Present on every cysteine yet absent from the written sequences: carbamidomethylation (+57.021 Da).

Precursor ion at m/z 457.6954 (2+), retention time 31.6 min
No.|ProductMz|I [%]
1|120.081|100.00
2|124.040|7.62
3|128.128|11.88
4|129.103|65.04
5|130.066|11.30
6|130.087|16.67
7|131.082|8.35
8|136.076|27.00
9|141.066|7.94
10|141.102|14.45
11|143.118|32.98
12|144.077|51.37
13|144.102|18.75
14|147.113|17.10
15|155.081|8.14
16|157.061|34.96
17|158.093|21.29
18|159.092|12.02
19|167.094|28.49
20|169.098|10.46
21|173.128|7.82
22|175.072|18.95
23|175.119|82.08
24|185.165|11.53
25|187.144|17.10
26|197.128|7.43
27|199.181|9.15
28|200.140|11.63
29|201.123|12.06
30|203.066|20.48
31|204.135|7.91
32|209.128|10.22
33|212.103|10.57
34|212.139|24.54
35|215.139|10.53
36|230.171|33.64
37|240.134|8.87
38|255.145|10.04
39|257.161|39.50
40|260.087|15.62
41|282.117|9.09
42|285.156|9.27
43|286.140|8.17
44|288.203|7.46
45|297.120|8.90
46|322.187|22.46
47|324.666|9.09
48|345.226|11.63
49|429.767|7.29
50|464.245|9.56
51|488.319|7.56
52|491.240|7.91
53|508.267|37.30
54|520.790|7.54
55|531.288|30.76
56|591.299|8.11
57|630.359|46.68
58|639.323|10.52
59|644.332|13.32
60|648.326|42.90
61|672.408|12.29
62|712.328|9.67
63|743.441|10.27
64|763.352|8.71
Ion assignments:
120.08	immonium F
175.12	y1
648.33	y5-CH4SO
508.27	y3
322.19	y2
158.09	y1-NH3
203.07	b2
175.07	a2
260.09	b3
159.09	immonium W
712.33	y5
763.35	y6-CH4SO
591.30	y4-CH4SO
491.24	y3-NH3
Potential peptides:
1. SDGM(ox)WFR [0.95]
Mods: oxidation on M4
Chemical formula: C40H55N11O12S
Calculated monoisotopic mass: 913.3752 Da
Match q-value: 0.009
Observed mass: 913.376 Da

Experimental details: Digestion of the proteins employed trypsin. The measurements used Q Exactive HF as the mass spectrometer and HCD for fragmentation.